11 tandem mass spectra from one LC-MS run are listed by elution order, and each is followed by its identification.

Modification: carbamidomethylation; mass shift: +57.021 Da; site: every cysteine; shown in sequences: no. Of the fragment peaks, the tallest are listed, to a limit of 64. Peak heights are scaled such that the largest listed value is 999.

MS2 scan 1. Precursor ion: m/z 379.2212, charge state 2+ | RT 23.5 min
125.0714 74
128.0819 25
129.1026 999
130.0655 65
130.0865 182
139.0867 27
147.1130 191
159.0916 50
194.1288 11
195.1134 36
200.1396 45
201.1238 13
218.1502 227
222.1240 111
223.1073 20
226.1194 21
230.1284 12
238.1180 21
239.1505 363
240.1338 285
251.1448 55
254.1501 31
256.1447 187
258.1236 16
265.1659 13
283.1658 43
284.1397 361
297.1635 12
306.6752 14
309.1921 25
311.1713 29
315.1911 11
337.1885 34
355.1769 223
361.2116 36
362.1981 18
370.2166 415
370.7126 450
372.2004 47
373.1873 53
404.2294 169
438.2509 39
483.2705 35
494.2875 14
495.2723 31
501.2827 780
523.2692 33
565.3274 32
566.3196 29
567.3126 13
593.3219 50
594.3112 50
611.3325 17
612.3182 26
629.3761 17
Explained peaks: y1-H2O 129.1026, y1-NH3 130.0865, y1 147.1130, immonium W 159.0916, y2-H2O 200.1396, y2-NH3 201.1238, y2 218.1502, int. WA-CO 230.1284, b2-H2O 239.1505, b2-NH3 240.1338, y4^2 251.1448, int. PW-CO 256.1447, int. WA 258.1236, int. PW 284.1397, b5-H2O^2 297.1635, y5-NH3^2 306.6752, y5^2 315.1911, b3-NH3 337.1885, int. PWA 355.1769, prec-H2O^2 370.2166, prec-NH3^2 370.7126, y3 404.2294, y4-H2O 483.2705, y4 501.2827, b4-NH3 523.2692, b5-H2O 593.3219, b5 611.3325, y5 629.3761
Possible peptides: {"QKPWAK": "firm, 99%"}

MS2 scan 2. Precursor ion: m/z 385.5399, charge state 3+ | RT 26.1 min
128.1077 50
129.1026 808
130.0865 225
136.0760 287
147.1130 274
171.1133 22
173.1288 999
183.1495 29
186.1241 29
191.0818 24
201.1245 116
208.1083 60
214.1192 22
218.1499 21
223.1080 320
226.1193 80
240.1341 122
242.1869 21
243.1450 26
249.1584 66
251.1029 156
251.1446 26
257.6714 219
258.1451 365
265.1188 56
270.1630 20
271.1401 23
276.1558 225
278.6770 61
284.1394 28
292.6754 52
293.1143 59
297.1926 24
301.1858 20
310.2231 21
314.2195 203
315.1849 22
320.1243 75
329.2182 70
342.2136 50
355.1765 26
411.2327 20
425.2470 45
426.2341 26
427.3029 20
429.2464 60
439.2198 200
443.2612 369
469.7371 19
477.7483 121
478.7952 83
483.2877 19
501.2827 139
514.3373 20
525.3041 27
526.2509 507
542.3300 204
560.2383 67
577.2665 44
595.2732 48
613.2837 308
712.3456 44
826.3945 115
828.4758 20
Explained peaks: y1-H2O 129.1026, y1-NH3 130.0865, immonium Y 136.0760, y1 147.1130, int. SY-CO 223.1080, int. SY 251.1029, y2-H2O 258.1451, int. YE-CO 265.1188, y2 276.1558, int. YE 293.1143, b3-H2O 310.2231, b6^2 315.1849, b4-H2O 425.2470, b4-NH3 426.2341, y3 439.2198, b4 443.2612, a5 514.3373, b5-NH3 525.3041, y4 526.2509, b5 542.3300, y5-H2O 595.2732, y5 613.2837, y6 712.3456
Possible peptides: {"KAKN[Deamidated]VSSYEK": "firm, 99%"}

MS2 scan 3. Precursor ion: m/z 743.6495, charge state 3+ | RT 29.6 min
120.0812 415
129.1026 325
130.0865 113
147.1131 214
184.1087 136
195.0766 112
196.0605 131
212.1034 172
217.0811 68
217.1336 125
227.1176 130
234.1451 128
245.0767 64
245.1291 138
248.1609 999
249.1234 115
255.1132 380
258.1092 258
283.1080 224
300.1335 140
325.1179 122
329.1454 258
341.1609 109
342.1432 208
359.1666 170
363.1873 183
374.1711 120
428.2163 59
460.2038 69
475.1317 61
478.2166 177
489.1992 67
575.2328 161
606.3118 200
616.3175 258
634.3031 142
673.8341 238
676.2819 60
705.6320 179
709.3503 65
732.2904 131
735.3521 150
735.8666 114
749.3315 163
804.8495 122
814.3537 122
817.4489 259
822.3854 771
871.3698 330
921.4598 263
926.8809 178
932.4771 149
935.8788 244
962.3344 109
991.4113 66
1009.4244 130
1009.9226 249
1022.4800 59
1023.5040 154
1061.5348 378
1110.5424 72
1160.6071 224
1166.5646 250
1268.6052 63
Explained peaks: immonium F 120.0812, y1-H2O 129.1026, y1-NH3 130.0865, y1 147.1131, a2 184.1087, b2-NH3 195.0766, b2 212.1034, int. DT 217.0811, int. PF-CO 217.1336, int. ED 245.0767, int. PF 245.1291, y2 248.1609, b3-H2O 341.1609, b3-NH3 342.1432, b3 359.1666, y3 363.1873, int. PFE 374.1711, y4-H2O 460.2038, int. DEDD 475.1317, y4 478.2166, int. PFED 489.1992, y5 606.3118, y12^2 634.3031, y19^3 705.6320, b6 732.2904, y6 735.3521, y14^2 749.3315, y15-H2O^2 804.8495, y7 822.3854, y16^2 871.3698, y8 921.4598, y17-H2O^2 926.8809, y17^2 935.8788, b8 962.3344, b18^2 991.4113, y18^2 1009.4244, y18^2 isotope 1009.9226, y11 1166.5646
Possible peptides: {"NPFEDEDDTGSTVSEKDDTK": "firm, 99%"}

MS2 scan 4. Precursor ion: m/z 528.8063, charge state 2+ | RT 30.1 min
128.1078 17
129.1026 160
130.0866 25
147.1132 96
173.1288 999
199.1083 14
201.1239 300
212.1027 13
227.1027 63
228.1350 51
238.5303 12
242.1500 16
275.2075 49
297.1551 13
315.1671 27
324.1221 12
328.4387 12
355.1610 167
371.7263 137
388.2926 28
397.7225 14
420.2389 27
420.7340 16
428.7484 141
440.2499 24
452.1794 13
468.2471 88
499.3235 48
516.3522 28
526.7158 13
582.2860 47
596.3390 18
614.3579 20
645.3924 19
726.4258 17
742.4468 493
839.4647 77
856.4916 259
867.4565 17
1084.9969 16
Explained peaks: y1-H2O 129.1026, y1-NH3 130.0866, y1 147.1132, a2 173.1288, int. PE-CO 199.1083, b2 201.1239, int. NP 212.1027, int. PE 227.1027, int. LN 228.1350, int. QL 242.1500, y2 275.2075, b3-H2O 297.1551, b3 315.1671, int. PEQ 355.1610, y6^2 371.7263, y3 388.2926, y7-NH3^2 420.2389, y7^2 428.7484, int. PEQL 468.2471, y4-NH3 499.3235, y4 516.3522, int. PEQLK 596.3390, y5 645.3924, y6 742.4468, y7-NH3 839.4647, y7 856.4916
Possible peptides: {"SLNPEQLKK": "firm, 99%"}

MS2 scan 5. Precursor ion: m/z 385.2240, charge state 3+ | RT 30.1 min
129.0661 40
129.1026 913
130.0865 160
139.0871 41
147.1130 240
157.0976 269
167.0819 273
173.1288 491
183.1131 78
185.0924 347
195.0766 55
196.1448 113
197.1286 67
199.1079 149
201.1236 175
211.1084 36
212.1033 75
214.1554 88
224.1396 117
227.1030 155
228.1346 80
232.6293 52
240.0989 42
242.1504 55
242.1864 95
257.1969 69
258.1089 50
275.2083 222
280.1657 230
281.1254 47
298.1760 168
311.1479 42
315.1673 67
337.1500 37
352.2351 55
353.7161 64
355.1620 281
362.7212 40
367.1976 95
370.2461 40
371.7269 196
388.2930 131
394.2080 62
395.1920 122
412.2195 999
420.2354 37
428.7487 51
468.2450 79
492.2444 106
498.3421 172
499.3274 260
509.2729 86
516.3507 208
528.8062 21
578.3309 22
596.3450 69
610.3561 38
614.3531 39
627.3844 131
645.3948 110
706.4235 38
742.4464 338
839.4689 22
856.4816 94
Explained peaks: y1-H2O 129.1026, y1-NH3 130.0865, y1 147.1130, a2 157.0976, b2-H2O 167.0819, int. SL-CO 173.1288, int. SL-H2O 183.1131, b2 185.0924, int. PE-CO 199.1079, int. SL 201.1236, int. NP 212.1033, int. QL-CO 214.1554, int. PE 227.1030, int. LN 228.1346, int. EQ-H2O 240.0989, int. QL 242.1504, int. LK 242.1864, y2-H2O 257.1969, int. EQ 258.1089, y2 275.2083, b3-H2O 280.1657, b3 298.1760, int. SLN 315.1673, int. PEQ-H2O 337.1500, int. PEQ 355.1620, y6-H2O^2 362.7212, int. QLK 370.2461, y6^2 371.7269, y3 388.2930, b4-H2O 394.2080, b4-NH3 395.1920, b4 412.2195, y7-NH3^2 420.2354, y7^2 428.7487, int. PEQL 468.2450, b5-NH3 492.2444, y4-H2O 498.3421, y4-NH3 499.3274, b5 509.2729, y4 516.3507, y9^2 528.8062, int. PEQLK 596.3450, y5-H2O 627.3844, y5 645.3948, y6 742.4464, y7-NH3 839.4689, y7 856.4816
Possible peptides: {"PSLNPEQLKK": "firm, 99%"}

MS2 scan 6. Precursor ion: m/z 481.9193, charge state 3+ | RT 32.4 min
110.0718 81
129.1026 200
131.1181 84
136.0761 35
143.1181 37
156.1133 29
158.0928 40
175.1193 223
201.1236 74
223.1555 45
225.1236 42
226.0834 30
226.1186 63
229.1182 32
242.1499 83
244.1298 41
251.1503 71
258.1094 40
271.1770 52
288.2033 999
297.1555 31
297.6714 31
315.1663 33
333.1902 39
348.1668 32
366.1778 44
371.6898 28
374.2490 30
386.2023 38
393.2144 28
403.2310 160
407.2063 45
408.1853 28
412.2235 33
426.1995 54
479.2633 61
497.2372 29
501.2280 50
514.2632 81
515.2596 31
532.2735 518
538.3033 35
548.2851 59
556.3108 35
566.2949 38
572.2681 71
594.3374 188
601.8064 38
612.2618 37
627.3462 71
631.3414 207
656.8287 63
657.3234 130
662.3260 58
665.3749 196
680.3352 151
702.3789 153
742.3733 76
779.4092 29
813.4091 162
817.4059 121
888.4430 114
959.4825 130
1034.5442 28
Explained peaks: y1-NH3 158.0928, y1 175.1193, int. SI 201.1236, int. VE 229.1182, int. AAD 258.1094, y2-NH3 271.1770, y2 288.2033, y3-NH3 386.2023, y3 403.2310, y4-H2O 514.2632, y4 532.2735, b5-H2O 538.3033, y5 631.3414, y6 702.3789, y7 817.4059, y8 888.4430, y9 959.4825
Possible peptides: {"QSIRAADAVEDLR": "good, 85%", "QISRAADAVEDLR": "speculative, 5%"}
These differ by one swap of neighbours.

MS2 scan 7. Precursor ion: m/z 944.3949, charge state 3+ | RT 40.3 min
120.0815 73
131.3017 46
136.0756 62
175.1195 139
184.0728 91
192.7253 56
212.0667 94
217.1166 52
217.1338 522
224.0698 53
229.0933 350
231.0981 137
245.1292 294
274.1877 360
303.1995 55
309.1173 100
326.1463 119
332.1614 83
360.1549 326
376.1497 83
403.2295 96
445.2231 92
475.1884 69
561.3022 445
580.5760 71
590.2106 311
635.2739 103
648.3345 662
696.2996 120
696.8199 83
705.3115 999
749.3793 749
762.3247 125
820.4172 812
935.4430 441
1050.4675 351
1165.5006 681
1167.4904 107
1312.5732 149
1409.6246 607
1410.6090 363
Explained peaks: immonium F 120.0815, y1 175.1195, b2-NH3 212.0667, int. PF-CO 217.1338, b2 229.0933, int. TE 231.0981, int. PF 245.1292, y2 274.1877, b3-NH3 309.1173, b3 326.1463, int. PFS 332.1614, int. PFD 360.1549, y3 403.2295, y5 561.3022, int. PFDDD 590.2106, y6 648.3345, y13-H2O^2 696.2996, y13^2 705.3115, y7 749.3793, y14^2 762.3247, y8 820.4172, y9 935.4430, y10 1050.4675, y11 1165.5006, y12 1312.5732, y13 1409.6246
Possible peptides: {"NNPFSSTDANGDSNPFDDDATSGTEVR as its M+1 isotope": "good, 85%", "none of these": "speculative, 15%"}

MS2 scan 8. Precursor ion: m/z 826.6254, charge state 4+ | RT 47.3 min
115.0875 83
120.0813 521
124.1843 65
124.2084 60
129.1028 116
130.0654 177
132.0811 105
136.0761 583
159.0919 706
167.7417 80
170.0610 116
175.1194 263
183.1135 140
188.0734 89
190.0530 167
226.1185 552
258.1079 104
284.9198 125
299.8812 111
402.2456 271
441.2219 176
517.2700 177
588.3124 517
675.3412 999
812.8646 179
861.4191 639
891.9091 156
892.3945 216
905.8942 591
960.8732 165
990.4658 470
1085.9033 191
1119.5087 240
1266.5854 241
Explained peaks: immonium F 120.0813, immonium W 159.0919, y1 175.1194, int. PQ 226.1185, y3 402.2456, y4 517.2700, y5 588.3124, y6 675.3412, y7 861.4191, y8 990.4658, y9 1119.5087, y10 1266.5854
Possible peptides: {"RWFRANHGPGMAMNWPQFEEWSADLNR": "good, 90%"}

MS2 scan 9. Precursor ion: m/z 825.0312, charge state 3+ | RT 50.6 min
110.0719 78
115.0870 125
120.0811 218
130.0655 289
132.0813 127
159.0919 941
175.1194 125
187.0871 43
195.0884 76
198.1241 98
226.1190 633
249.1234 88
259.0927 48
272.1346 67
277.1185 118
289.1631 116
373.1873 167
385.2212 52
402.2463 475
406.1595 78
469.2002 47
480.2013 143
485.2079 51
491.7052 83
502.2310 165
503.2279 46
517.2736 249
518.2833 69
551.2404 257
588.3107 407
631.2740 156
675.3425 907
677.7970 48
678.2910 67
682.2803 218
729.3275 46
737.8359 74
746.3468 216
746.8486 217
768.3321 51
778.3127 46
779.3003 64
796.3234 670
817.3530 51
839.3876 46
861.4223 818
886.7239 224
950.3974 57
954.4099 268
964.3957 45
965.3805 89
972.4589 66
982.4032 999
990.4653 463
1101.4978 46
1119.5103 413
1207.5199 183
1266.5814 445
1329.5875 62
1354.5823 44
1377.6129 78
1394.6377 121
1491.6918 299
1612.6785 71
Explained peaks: immonium H 110.0719, immonium F 120.0811, immonium W 159.0919, y1 175.1194, b2 195.0884, int. PQ-CO 198.1241, int. PQ 226.1190, int. FE-CO 249.1234, int. EE 259.0927, y2-NH3 272.1346, int. FE 277.1185, y2 289.1631, int. PQF 373.1873, y3-NH3 385.2212, y3 402.2463, int. FEE 406.1595, b5 480.2013, b9^2 491.7052, int. PQFE 502.2310, y4 517.2736, b6 551.2404, y5 588.3107, int. PQFEE 631.2740, y6 675.3425, b12^2 677.7970, b7 682.2803, y12-NH3^2 737.8359, y12^2 746.3468, y12^2 isotope 746.8486, a8 768.3321, b8-H2O 778.3127, b8-NH3 779.3003, b8 796.3234, int. PQFEEW 817.3530, y13^2 839.3876, y7 861.4223, a9 954.4099, b9-H2O 964.3957, b9-NH3 965.3805, y8-H2O 972.4589, b9 982.4032, y8 990.4653, y9-H2O 1101.4978, y9 1119.5103, b11 1207.5199, y10 1266.5814, b12 1354.5823, y11-NH3 1377.6129, y11 1394.6377, y12 1491.6918, b14 1612.6785
Possible peptides: {"HGPGMAMNWPQFEEWSADLNR": "firm, 99%"}

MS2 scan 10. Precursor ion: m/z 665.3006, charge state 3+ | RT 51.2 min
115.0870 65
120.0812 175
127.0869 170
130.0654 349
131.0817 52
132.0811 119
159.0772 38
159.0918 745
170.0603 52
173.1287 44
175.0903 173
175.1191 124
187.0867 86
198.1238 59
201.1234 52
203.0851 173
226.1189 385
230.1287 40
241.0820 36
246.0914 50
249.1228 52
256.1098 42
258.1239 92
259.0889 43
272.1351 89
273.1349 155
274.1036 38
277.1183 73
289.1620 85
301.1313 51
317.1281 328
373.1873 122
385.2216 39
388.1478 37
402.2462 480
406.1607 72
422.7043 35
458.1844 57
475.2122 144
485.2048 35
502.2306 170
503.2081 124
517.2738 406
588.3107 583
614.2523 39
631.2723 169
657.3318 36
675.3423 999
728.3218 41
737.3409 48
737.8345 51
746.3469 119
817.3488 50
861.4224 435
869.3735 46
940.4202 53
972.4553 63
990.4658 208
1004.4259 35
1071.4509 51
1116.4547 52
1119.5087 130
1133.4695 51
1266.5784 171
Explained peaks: immonium F 120.0812, int. SA-CO 131.0817, int. SA 159.0772, immonium W 159.0918, a2 175.0903, y1 175.1191, int. PQ-CO 198.1238, b2 203.0851, int. PQ 226.1189, int. MN 246.0914, int. FE-CO 249.1228, y2-NH3 272.1351, int. NW-CO 273.1349, int. SAD 274.1036, int. FE 277.1183, y2 289.1620, int. NW 301.1313, b3 317.1281, int. PQF 373.1873, y3-NH3 385.2216, int. FEE-H2O 388.1478, y3 402.2462, int. FEE 406.1607, y7-NH3^2 422.7043, a4 475.2122, int. PQFE 502.2306, b4 503.2081, y4 517.2738, y5 588.3107, int. PQFEE 631.2723, y6-H2O 657.3318, y6 675.3423, b6 728.3218, y12-H2O^2 737.3409, y12-NH3^2 737.8345, y12^2 746.3469, int. PQFEEW 817.3488, y7 861.4224, y8-H2O 972.4553, y8 990.4658, b8 1004.4259, b9-NH3 1116.4547, y9 1119.5087, b9 1133.4695, y10 1266.5784
Possible peptides: {"AMNWPQFEEWSADLNR": "firm, 99%"}

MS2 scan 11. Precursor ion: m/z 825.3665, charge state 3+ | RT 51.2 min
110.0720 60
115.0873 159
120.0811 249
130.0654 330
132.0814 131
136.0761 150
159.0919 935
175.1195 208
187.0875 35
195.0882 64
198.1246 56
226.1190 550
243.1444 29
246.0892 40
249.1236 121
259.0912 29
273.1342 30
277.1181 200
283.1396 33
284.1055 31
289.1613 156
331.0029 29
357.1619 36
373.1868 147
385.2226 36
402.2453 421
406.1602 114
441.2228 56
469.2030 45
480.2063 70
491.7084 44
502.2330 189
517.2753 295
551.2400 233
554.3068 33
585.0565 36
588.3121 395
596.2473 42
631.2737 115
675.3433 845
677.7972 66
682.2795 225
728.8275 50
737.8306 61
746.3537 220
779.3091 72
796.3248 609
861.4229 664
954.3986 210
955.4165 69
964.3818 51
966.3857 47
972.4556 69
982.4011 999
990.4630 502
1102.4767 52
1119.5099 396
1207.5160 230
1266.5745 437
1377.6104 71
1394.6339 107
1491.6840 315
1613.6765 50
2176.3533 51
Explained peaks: immonium H 110.0720, immonium F 120.0811, immonium W 159.0919, y1 175.1195, b2 195.0882, int. PQ-CO 198.1246, int. PQ 226.1190, int. MN 246.0892, int. FE-CO 249.1236, int. EE 259.0912, int. FE 277.1181, y2 289.1613, int. PGMA 357.1619, int. PQF 373.1868, y3-NH3 385.2226, y3 402.2453, int. FEE 406.1602, b5 480.2063, b9^2 491.7084, int. PQFE 502.2330, y4 517.2753, b6 551.2400, y5 588.3121, int. PQFEE 631.2737, y6 675.3433, b12^2 677.7972, b7 682.2795, y12-NH3^2 737.8306, y12^2 746.3537, b8-NH3 779.3091, b8 796.3248, y7 861.4229, b9-H2O 964.3818, y8-H2O 972.4556, b9 982.4011, y8 990.4630, y9-NH3 1102.4767, y9 1119.5099, b11 1207.5160, y10 1266.5745, y11-NH3 1377.6104, y11 1394.6339, y12 1491.6840
Possible peptides: {"HGPGMAMNWPQFEEWSADLNR as its M+1 isotope": "good, 90%"}

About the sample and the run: The sample originates from Homo sapiens. For these spectra the fragmentation method was HCD.